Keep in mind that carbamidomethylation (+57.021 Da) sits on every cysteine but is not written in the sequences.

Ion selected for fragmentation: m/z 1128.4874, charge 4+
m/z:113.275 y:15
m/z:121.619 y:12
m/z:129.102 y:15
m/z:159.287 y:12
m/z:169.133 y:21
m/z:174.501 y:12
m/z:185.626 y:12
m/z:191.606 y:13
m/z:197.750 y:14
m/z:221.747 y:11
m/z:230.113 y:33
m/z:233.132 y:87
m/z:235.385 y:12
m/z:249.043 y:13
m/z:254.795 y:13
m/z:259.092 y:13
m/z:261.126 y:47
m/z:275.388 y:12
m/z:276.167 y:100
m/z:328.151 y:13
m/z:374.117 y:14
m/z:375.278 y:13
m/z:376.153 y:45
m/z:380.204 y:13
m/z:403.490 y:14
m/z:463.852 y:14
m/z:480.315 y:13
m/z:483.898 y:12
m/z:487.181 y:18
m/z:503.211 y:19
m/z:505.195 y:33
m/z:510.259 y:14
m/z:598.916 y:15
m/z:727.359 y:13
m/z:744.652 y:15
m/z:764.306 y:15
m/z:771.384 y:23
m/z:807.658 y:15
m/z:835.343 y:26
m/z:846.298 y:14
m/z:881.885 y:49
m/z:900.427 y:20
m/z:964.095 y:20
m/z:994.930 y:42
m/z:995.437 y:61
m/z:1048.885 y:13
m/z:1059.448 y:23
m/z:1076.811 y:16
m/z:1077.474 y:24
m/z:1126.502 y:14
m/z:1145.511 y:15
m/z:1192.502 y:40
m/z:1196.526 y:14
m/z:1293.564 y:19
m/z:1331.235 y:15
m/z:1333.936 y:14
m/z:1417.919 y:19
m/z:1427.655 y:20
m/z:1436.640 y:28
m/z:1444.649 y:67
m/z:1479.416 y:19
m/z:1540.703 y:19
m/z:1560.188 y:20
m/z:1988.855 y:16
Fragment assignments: int(TQ) at 230.11; a2 at 233.13; int(EE) at 259.09; b2 at 261.13; y2 at 276.17; int(EPT) at 328.15; int(DEE) at 374.12; b3 at 376.15; b4-H2O at 487.18; y4-NH3 at 503.21; b4 at 505.20; y6 at 764.31; y7 at 835.34; y15++ at 881.89; y17++ at 994.93; y17++ iso1 at 995.44; y18++ at 1059.45; y9 at 1077.47; y10 at 1192.50; b35+++ at 1331.24; y25++ at 1444.65; y17 at 1988.86
Proposed peptide: M[+15.9949]LDEEGDTQTEETQPSETKEVEPEPTEDKDLEADEEDTR
Certainty: 90%
Molecular formula: C181H284N46O86S
Monoisotopic mass: 4509.8984 Da
Protein match: Eukaryotic translation initiation factor 2 subunit 2 (EIF2S2, P20042)
Protein's organism: Homo sapiens
Observed mass: 4509.920 Da

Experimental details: Organism of origin: Homo sapiens. Experimental condition: clinical group: histologically normal; time: adult; material: pancreas; extract: basic reversed-phase peptide fractionation; method: basic reversed-phase fractionation, LTQ Orbitrap Elite; fraction: 08. Which fragmentation method? HCD.